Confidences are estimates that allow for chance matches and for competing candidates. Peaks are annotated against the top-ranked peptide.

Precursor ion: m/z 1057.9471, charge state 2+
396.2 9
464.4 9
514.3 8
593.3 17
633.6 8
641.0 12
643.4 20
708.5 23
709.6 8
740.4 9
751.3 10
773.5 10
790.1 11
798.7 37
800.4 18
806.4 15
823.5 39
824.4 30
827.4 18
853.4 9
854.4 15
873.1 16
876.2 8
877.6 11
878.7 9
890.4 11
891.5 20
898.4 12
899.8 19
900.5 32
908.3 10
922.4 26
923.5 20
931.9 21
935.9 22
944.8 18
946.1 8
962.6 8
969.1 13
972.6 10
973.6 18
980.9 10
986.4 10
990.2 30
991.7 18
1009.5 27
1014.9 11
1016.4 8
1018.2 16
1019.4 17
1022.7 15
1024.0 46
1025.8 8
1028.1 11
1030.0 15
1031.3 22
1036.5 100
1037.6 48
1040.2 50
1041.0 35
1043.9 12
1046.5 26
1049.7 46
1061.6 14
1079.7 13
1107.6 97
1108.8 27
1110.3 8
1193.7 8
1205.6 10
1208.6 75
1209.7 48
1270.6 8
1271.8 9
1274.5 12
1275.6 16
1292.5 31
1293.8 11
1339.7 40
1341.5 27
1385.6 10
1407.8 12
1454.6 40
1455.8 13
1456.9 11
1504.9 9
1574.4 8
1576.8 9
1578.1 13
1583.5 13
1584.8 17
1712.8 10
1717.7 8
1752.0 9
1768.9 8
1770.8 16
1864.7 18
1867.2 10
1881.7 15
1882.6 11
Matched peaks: y5 at 593.3, y6 at 708.5, y7 at 823.5, y8 at 922.4, y9 at 1036.5, y10 at 1107.6, y11 at 1208.6, y12 at 1339.7, y13 at 1454.6, b12 at 1193.7, b13 at 1292.5, b17 at 1768.9, b18 at 1881.7, y7-NH3 at 806.4, b6-H2O at 514.3, b9-NH3 at 890.4, b11-H2O at 1061.6, b13-H2O at 1274.5, b13-NH3 at 1275.6, b18-NH3 at 1864.7, y6 isotope at 709.6, y8 isotope at 923.5, y9 isotope at 1037.6, y11 isotope at 1209.7, b18 isotope at 1882.6
Possible identities: {"GSTASQEDMTANVDDMDLSK": 0.99}
Modified residues: none
Molecular formula: C82H135N23O38S2
Mass error: +0.8 ppm
Share of listed intensity explained: 39%
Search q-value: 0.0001
Protein's organism: Eubacterium limosum
Neutral mass: 2113.880 Da
Stretches of unproven order: G1-E7, M16-D17, S19-K20

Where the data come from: The analysed material came from Eubacterium limosum. The sample: strain: ATCC 8486; genome: CP019962.1; material: cells; treatment: gamma-butyrobetaine as growth substrate; dose: 50 mM; medium: defined anaerobic low salt medium. Enzymatic digestion was performed using trypsin. The experiment used Orbitrap Fusion as its mass spectrometer. MS2 resolution: low (0.5 m/z tolerance).